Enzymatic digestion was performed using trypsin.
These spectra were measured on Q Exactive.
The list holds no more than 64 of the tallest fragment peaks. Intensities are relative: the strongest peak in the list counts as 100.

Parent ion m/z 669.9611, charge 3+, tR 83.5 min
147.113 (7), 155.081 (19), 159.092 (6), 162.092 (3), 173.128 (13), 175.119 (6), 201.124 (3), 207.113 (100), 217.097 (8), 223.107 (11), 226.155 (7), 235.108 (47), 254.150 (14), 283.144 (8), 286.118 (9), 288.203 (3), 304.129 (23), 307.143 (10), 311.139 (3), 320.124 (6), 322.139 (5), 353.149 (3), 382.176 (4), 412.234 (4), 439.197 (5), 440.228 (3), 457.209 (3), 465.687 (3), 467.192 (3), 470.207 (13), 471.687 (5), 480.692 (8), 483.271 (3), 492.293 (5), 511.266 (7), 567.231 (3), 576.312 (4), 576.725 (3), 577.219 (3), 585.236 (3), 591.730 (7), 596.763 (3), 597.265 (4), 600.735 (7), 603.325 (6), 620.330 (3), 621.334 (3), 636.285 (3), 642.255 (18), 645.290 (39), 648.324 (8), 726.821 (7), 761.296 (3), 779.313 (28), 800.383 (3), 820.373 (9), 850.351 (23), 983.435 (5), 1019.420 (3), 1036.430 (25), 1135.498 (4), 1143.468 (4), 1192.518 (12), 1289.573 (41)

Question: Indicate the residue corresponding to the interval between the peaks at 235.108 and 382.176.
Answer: The observed gap, 147.068, agrees with the residue mass of phenylalanine (F), 147.068.

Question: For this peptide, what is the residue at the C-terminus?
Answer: K = lysine.

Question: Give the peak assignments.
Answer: y1 147.11; int. PG 155.08; imm W 159.09; a2 207.11; b2-H2O 217.10; b2 235.11; int. PGV 254.15; int. YF-CO 283.14; int. FSS-H2O 304.13; y2 307.14; int. YF 311.14; int. FSS 322.14; b3 382.18; int. PGVW 440.23; y3 470.21; int. PGVWA 511.27; y4 585.24; y10²⁺ 596.76; y10²⁺ 13C 597.27; y11-H2O²⁺ 636.29; y5 642.26; y11²⁺ 645.29; int. PGVWAH 648.32; y12²⁺ 726.82; y6-H2O 761.30; y6 779.31; y7 850.35; y8 1036.43; y9 1135.50; y10 1192.52; y11 1289.57

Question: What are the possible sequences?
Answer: AYFSSYPGVWAHGDYC(+57.02)K
Probability: 99%

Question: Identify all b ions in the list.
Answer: b2 and b3.

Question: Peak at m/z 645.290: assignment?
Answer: The peak at m/z 645.290 is assigned to y11²⁺, which represents the last 11 residues (PGVWAHGDYCK), charge 2+.

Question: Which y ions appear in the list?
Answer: y1, y2, y3, y4, y5, y6, y7, y8, y9, y10, y11 and y12.